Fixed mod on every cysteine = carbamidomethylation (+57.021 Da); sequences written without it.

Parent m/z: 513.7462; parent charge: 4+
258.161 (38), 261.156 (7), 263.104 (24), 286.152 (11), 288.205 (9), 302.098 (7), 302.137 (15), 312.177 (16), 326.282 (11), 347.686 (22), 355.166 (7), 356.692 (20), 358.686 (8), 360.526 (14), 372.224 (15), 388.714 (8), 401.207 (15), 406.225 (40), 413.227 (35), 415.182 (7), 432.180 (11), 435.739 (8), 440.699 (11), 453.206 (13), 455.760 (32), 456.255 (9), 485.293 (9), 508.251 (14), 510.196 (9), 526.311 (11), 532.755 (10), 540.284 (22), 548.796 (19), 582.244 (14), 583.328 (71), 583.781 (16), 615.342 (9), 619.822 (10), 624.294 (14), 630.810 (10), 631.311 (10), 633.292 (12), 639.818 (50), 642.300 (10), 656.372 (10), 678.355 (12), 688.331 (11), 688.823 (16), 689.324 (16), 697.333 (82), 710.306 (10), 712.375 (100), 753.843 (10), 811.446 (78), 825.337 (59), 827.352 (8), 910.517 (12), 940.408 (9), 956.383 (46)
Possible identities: {"DSLHEQDMWVVEGLTHR": "99%"}
Elemental formula: C88H134N26O29S; Precursor error: +1.3 ppm; Cleavages seen: 12 of 16; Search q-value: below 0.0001; Observed mass: 2050.956 Da
Ions assigned: y2 (312.177), y3 (413.227), y4 (526.311), y5 (583.328), y6 (712.375), y6^2 (356.692), y7 (811.446), y7^2 (406.225), y8 (910.517), y8^2 (455.760), y9^2 (548.796), b4 (453.206), b5 (582.244), b6 (710.306), b7 (825.337), b8 (956.383), y6-H2O^2 (347.686), y9-NH3^2 (540.284), int(EGLT) (401.207), int(LHEQ) (508.251), int(HEQD) (510.196)

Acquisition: Source species: Myxococcus xanthus. Cleavage enzyme: trypsin. Mass spectrometer: Orbitrap Exploris 480. Fragmentation method: HCD.